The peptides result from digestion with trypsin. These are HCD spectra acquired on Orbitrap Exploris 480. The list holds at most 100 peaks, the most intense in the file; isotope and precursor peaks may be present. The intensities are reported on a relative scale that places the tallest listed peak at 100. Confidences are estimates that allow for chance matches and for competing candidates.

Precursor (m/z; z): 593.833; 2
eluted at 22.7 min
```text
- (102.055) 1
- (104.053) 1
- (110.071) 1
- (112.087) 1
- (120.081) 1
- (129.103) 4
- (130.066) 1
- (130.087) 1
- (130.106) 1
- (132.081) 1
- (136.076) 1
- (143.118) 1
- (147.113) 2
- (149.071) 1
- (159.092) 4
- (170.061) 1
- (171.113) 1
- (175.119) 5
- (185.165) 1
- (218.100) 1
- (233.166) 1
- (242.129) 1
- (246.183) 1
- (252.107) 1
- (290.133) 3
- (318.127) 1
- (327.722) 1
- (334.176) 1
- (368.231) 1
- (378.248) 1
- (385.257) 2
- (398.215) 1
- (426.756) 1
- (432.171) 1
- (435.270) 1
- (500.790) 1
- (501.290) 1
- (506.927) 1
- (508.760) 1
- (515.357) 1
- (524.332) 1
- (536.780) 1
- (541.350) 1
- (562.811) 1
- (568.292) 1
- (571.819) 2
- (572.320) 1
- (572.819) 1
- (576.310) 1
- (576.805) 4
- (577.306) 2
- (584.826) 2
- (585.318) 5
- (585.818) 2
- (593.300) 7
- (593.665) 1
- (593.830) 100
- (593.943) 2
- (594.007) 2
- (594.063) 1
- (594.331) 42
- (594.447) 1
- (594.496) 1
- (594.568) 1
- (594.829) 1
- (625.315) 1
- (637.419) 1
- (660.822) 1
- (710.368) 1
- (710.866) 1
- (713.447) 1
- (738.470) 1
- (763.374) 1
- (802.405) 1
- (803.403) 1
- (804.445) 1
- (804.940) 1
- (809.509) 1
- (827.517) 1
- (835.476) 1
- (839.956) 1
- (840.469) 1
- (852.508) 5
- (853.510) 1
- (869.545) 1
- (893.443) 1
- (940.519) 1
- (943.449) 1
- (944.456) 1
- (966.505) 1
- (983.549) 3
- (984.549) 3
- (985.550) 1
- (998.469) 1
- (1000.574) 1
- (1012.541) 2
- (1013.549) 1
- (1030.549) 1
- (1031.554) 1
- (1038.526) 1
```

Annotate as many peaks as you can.
175.119	y1
385.257	y3
327.722	y5++
378.248	y6++
435.270	y7++
1000.574	y8
500.790	y8++
318.127	b2
432.171	b3
802.405	b6
1012.541	b8
368.231	y3-NH3
524.332	y4-NH3
637.419	y5-NH3
738.470	y6-NH3
852.508	y7-NH3
426.756	y7-NH3++
983.549	y8-NH3
290.133	a2
984.549	a8
584.826	precursor-H2O++
585.318	precursor-NH3++
593.830	precursor++
104.053	imm(M)
112.087	imm(R-NH3)
159.092	imm(W)
501.290	y8++ 13C
585.818	precursor-NH3++ 13C
803.403	b6 13C
853.510	y7-NH3 13C
985.550	a8 13C
1013.549	b8 13C

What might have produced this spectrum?
WMNTIRPLR (99%)

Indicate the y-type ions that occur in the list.
y1, y3, y5, y6, y7 and y8.

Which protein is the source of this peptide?
Large ribosomal subunit protein eL19 (rpl19e, Q6LXD5, Methanococcus maripaludis), residues 94 to 102.